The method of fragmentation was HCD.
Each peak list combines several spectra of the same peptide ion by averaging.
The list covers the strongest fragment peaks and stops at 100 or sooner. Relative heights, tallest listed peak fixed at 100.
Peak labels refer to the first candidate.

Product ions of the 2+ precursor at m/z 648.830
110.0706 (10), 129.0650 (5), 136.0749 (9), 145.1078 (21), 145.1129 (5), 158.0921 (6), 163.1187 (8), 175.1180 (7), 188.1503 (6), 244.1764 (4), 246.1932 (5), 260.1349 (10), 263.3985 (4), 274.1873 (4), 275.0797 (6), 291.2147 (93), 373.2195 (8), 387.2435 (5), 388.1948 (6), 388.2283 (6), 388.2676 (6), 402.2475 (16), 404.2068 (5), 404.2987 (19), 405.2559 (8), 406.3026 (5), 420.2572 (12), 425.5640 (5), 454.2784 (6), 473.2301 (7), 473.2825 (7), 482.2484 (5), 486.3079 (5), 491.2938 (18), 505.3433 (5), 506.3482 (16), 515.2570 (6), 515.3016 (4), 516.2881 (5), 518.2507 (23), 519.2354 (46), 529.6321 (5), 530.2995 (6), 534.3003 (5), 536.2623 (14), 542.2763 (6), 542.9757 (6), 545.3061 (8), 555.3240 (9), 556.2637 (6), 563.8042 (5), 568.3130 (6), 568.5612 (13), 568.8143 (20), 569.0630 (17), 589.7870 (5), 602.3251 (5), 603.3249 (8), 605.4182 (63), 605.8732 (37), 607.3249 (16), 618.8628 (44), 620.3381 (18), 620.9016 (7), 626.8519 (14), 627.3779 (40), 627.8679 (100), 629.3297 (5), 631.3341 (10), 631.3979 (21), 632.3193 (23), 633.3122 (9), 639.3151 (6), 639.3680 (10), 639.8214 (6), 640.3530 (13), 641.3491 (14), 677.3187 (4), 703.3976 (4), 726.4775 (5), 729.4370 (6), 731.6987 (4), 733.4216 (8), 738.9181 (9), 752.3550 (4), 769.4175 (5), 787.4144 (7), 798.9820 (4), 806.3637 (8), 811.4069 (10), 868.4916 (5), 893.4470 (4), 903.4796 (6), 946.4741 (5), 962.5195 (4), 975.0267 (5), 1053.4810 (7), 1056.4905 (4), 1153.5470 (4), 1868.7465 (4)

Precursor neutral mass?
M = (m/z − 1.00728) × 2 = 1295.645 Da.

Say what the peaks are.
ion	m/z
y1	291.2147
y2	420.2572
y3	491.2938
y4	620.3381
y5	733.4216
y6	893.4470
y7	1053.4810
b1	244.1764
b2	404.2068
b4	677.3187
b5	806.3637
y1-NH3	274.1873
y2-H2O	402.2475
y3-H2O	473.2825
y4-H2O	602.3251
p-H2O^2	639.8214
cleaved tag	145.1078

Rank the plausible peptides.
[+144.1021]-VC[+57.0215]C[+57.0215]IEAEK[+144.1021] 99%

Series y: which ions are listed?
y1, y2, y3, y4, y5, y6 and y7.

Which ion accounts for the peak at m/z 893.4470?
Assignment for m/z 893.4470: y6, i.e. the last 6 residues (CIEAEK), charge 1+.

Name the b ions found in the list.
b1, b2, b4 and b5.